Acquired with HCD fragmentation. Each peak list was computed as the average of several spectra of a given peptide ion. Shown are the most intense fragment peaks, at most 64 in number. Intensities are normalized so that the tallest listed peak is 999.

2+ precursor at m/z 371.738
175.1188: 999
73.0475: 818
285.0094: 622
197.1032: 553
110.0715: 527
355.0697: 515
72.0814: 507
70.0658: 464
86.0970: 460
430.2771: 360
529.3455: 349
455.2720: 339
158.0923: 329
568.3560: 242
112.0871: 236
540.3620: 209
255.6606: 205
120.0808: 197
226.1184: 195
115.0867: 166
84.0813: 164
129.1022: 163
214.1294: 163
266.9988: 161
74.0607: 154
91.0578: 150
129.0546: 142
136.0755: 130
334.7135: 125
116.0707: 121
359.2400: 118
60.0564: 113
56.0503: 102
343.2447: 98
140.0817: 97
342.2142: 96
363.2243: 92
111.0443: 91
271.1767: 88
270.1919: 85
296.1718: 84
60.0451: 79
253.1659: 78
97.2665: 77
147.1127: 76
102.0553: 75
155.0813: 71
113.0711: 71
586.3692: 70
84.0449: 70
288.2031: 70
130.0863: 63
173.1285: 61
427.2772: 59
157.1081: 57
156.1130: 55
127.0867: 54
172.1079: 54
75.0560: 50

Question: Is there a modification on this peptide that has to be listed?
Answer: No modifications to list.

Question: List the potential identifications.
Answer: GRVAALR (99%)

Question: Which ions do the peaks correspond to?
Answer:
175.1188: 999 y1
73.0475: 818 n/a
285.0094: 622 n/a
197.1032: 553 b2-NH3
110.0715: 527 n/a
355.0697: 515 n/a
72.0814: 507 immonium V
70.0658: 464 n/a
86.0970: 460 immonium L/I
430.2771: 360 y4
529.3455: 349 y5
455.2720: 339 b5
158.0923: 329 y1-NH3
568.3560: 242 b6
112.0871: 236 immonium R-NH3
540.3620: 209 a6
255.6606: 205 n/a
120.0808: 197 n/a
226.1184: 195 n/a
115.0867: 166 n/a
84.0813: 164 n/a
129.1022: 163 n/a
214.1294: 163 b2
266.9988: 161 n/a
74.0607: 154 n/a
91.0578: 150 n/a
129.0546: 142 n/a
136.0755: 130 n/a
334.7135: 125 y6-NH3^2
116.0707: 121 n/a
359.2400: 118 y3
60.0564: 113 n/a
56.0503: 102 n/a
343.2447: 98 n/a
140.0817: 97 n/a
342.2142: 96 y3-NH3
363.2243: 92 p-NH3^2
111.0443: 91 n/a
271.1767: 88 y2-NH3
270.1919: 85 y2-H2O
296.1718: 84 b3-NH3
60.0451: 79 n/a
253.1659: 78 n/a
97.2665: 77 n/a
147.1127: 76 n/a
102.0553: 75 n/a
155.0813: 71 n/a
113.0711: 71 n/a
586.3692: 70 n/a
84.0449: 70 n/a
288.2031: 70 y2
130.0863: 63 n/a
173.1285: 61 n/a
427.2772: 59 a5
157.1081: 57 y1-H2O
156.1130: 55 n/a
127.0867: 54 n/a
172.1079: 54 n/a
75.0560: 50 n/a